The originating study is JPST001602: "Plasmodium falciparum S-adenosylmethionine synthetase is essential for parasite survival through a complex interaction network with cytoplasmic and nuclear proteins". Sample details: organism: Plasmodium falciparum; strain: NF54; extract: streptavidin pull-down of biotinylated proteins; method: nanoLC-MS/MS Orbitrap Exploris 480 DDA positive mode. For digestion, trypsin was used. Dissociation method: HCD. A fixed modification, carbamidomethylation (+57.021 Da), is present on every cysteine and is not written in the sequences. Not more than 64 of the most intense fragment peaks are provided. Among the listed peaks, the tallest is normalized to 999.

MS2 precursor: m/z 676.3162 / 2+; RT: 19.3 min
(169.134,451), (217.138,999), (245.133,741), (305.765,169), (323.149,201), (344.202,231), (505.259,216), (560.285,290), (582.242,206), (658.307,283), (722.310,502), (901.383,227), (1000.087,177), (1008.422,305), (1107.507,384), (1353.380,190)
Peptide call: IMVANTPM[Oxidation]DTDK
Chance of being right: 90%
PTMs: oxidation on M8
Elemental formula: C55H94N14O21S2
Monoisotopic mass: 1350.6159 Da
Precursor error: +1.4 ppm
Matched intensity: 62%
Measured neutral mass: 1350.618 Da
Fragment matches: 217.138 a2; 245.133 b2; 344.202 b3; 658.307 y6-CH4SO; 722.310 y6; 1008.422 y9; 1107.507 y10